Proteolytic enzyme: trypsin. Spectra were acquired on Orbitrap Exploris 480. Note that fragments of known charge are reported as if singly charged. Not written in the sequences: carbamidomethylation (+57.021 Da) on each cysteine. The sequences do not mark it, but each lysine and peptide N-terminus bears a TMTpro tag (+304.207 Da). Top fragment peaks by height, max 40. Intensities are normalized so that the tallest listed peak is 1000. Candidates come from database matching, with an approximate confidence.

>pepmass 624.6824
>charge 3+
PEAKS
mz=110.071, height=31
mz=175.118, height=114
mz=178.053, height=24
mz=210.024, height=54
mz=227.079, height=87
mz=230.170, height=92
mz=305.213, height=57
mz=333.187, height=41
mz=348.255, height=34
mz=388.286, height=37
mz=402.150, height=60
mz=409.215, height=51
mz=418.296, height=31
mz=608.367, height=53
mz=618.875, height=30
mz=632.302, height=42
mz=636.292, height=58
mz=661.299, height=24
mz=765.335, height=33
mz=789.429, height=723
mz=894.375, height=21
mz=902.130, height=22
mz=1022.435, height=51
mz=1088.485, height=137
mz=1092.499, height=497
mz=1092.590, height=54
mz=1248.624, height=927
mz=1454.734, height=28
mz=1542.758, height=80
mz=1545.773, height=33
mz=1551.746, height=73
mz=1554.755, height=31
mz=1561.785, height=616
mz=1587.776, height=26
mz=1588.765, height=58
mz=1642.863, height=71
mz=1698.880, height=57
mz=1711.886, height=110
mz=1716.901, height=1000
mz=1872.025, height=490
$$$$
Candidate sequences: {"LKQEESSESAR": 0.90}
Mods: only the fixed ones
Explained intensity: 16%
Peak labels:
- 175.118: y1
- 305.213: intact tag
- 333.187: y3
- 418.296: b1
- 618.875: b5(2+)
- 636.292: y6
- 765.335: y7
- 894.375: y8
- 1022.435: y9
- 1454.734: y10
- 1872.025: prec